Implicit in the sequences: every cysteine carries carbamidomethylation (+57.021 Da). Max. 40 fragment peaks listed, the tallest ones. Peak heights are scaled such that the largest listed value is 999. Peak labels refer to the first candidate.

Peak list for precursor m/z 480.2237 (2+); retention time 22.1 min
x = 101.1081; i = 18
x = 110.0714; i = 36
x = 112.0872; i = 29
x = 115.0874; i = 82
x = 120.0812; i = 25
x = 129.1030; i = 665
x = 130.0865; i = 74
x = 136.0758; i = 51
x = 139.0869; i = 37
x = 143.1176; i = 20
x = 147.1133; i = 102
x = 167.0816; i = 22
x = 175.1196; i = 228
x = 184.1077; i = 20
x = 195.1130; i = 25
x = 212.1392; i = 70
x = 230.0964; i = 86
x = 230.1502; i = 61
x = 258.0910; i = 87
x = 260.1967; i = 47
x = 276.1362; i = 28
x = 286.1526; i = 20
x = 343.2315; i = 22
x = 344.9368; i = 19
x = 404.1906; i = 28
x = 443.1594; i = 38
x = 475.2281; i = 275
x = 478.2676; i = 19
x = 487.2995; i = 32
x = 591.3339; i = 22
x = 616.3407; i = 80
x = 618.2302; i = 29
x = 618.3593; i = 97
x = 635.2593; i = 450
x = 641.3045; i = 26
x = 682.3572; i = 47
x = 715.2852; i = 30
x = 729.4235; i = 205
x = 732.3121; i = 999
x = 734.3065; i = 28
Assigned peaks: 175.1196 -> y1 +R, 404.1906 -> y3 +ND, 475.2281 -> y4 +A, 635.2593 -> y5 +C, 732.3121 -> y6 +P, 618.2302 -> y5-NH3, 715.2852 -> y6-NH3, 230.0964 -> PC-CO internal, 258.0910 -> PC internal, 112.0872 -> immonium R-NH3
Match: GGIPCANDR (confidence 0.99)
Modifications: only the fixed ones
Elemental formula: C37H62N14O14S
Cleavages seen: 5 of 8
From protein: ATP-dependent 6-phosphofructokinase (pfkA, A0A0B7GSK3)
Measured neutral mass: 958.433 Da

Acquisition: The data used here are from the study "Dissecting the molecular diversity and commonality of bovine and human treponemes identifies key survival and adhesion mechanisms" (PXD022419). Sample conditions: material: cell pellet. Cleavage enzyme: trypsin. Measured on Q Exactive.